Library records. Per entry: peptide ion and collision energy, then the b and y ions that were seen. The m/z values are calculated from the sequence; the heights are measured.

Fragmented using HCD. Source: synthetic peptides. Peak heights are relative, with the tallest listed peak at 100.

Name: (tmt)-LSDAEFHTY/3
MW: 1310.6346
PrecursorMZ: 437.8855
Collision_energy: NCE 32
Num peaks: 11
182.081 15 y1
283.129 11 y2
420.188 30 y3
430.286 18 b2
545.313 100 b3
567.256 17 y4
616.350 15 b4
696.299 20 y5
745.393 9 b5
767.336 5 y6
892.461 7 b6

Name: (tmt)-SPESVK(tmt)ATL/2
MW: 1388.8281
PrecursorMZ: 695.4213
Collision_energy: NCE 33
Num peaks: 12
317.202 100 b1
537.324 11 y8++
543.298 13 b3
543.832 32 b6++
579.350 38 b7++
629.874 44 b8++
661.445 15 y4
729.398 9 b5
760.513 4 y5
847.545 12 y6
976.588 3 y7
1073.640 51 y8

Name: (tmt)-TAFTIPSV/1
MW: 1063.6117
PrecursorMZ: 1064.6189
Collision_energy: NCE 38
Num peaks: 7
205.118 2 y2
302.171 9 y3
331.218 33 b1
402.255 58 b2
549.323 88 b3
650.371 100 b4
763.455 9 b5

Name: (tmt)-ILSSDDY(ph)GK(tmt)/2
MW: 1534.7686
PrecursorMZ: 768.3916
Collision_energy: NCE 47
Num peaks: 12
343.254 100 b1
376.276 23 y1
433.297 21 y2
456.338 33 b2
543.370 15 b3
630.402 2 b4
676.327 10 y3
745.429 8 b5
791.354 7 y4
860.456 12 b6
993.413 2 y6
1080.445 2 y7

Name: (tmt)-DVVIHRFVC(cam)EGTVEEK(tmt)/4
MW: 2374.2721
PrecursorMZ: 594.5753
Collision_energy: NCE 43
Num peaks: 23
317.198 4 b6+++
345.197 34 b1
366.220 5 b7+++
376.276 100 y1
397.242 5 b5++
399.243 2 b8+++
444.266 31 b2
452.587 4 b9+++
475.293 21 b6++
495.601 4 b10+++
505.318 73 y2
514.608 3 b11+++
543.334 38 b3
548.827 15 b7++
598.361 22 b8++
634.361 70 y3
656.418 19 b4
678.376 13 b9++
733.429 12 y4
742.898 19 b10++
771.408 24 b11++
793.477 5 b5
821.932 7 b12++

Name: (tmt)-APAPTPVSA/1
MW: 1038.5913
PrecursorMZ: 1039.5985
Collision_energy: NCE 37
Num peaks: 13
177.087 4 y2
276.155 3 y3
301.207 100 b1
373.208 66 y4
398.260 32 b2
469.297 82 b3
474.256 6 y5
566.350 7 b4
571.309 16 y6
642.346 5 y7
667.398 31 b5
739.398 11 y8
863.519 8 b7

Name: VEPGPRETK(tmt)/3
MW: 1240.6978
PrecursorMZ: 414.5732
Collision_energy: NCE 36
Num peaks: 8
229.118 9 b2
376.276 20 y1
430.264 15 y5++
458.774 42 y6++
477.323 6 y2
507.301 100 y7++
571.822 4 y8++
606.366 6 y3

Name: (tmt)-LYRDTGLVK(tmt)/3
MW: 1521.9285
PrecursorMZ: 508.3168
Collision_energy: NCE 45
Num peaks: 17
331.713 8 b3++
343.254 50 b1
376.276 100 y1
389.226 16 b4++
468.261 12 b6++
475.344 61 y2
506.318 32 b2
524.803 6 b7++
574.337 4 b8++
588.428 10 y3
590.848 3 y8++
645.450 15 y4
662.419 4 b3
746.497 10 y5
777.446 5 b4
935.515 6 b6
1048.599 6 b7

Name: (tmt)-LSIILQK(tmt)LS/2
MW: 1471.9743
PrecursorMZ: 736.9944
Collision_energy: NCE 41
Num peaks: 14
343.254 55 b1
430.286 98 b2
543.370 98 b3
576.392 36 y3
627.931 36 b7++
656.454 100 b4
684.473 16 b8++
704.450 38 y4
769.539 56 b5
817.534 49 y5
897.597 36 b6
930.619 28 y6
1043.703 11 y7
1130.735 23 y8

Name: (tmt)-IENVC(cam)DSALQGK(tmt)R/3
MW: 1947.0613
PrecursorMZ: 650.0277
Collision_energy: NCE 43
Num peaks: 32
175.119 44 y1
266.692 1 y2++
295.203 5 y3++
343.254 49 b1
359.232 8 y4++
415.774 7 y5++
451.293 8 y6++
472.297 48 b2
494.809 100 y7++
532.377 2 y2
552.322 5 y8++
586.340 88 b3
589.398 11 y3
632.337 10 y9++
681.872 6 y10++
685.408 52 b4
717.457 9 y4
738.893 8 y11++
803.414 13 y12++
830.541 10 y5
845.439 7 b5
887.482 9 b12++
901.578 5 y6
960.466 26 b6
988.610 14 y7
1047.498 10 b7
1103.637 6 y8
1118.535 8 b8
1231.619 3 b9
1263.668 11 y9
1362.736 2 y10
1476.779 2 y11

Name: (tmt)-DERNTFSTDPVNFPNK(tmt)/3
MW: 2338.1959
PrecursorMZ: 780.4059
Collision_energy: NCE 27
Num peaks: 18
294.189 9 y3++
345.197 4 b1
367.724 3 y4++
376.276 4 y1
490.319 3 y2
522.806 4 y7++
587.371 32 y3
590.793 1 b8++
648.307 100 b9++
696.833 5 b10++
734.440 7 y4
746.367 11 b11++
803.389 17 b12++
848.483 7 y5
876.923 12 b13++
998.010 1 y15++
1044.604 17 y7
1295.607 2 b9

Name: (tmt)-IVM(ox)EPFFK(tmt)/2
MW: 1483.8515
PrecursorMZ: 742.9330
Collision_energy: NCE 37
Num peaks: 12
343.254 57 b1
376.276 24 y1
442.323 36 b2
523.344 23 y2
589.358 6 b3
670.413 7 y3
718.401 13 b4
767.465 100 y4
896.508 16 y5
1043.543 8 y6
1109.590 4 b7
1142.612 5 y7